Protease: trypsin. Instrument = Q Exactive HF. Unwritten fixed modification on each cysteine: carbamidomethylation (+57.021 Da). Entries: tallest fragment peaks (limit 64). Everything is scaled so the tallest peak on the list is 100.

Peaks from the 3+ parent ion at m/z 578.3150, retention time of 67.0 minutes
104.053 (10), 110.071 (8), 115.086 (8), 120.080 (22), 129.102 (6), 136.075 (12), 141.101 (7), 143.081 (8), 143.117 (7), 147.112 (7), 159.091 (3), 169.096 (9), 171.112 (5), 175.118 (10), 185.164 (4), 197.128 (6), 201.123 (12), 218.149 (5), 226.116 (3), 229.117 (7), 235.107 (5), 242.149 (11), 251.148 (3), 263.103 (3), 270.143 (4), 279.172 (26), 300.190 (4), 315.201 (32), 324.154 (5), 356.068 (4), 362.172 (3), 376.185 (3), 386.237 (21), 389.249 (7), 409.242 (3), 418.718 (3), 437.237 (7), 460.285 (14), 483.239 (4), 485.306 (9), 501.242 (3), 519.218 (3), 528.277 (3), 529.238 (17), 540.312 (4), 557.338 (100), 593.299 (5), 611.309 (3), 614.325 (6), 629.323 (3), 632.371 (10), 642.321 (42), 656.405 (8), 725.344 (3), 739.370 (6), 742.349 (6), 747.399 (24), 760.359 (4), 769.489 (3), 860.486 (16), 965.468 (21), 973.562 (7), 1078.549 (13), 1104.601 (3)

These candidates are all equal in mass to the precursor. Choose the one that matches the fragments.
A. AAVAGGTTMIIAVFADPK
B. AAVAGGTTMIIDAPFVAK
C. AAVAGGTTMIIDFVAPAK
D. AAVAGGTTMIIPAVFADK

AAVAGGTTMIIDFVAPAK, listed as C.

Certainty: very strong
Annotated peaks:
y1 147.112
y2 218.149
y3 315.201
y4 386.237
y5 485.306
y6 632.371
y7 747.399
y8 860.486
y9 973.562
y10 1104.601
b2 143.081
b3 242.149
b7 528.277
b8 629.323
b9 760.359
y1-H2O 129.102
y2-NH3 201.123
b8-H2O 611.309
b9-H2O 742.349
a2 115.086
internal DFV 362.172
internal IDF 376.185
Imm-M 104.053
Imm-F 120.080
Probable second peptide in the scan: DYLHLPPEIVPATLR [z=3] - y1 175.118, y3 389.249, y4 460.285, b4 529.238, y5 557.338, b5 642.321, y6 656.405, b6 739.370, y7 769.489, b8 965.468, b9 1078.549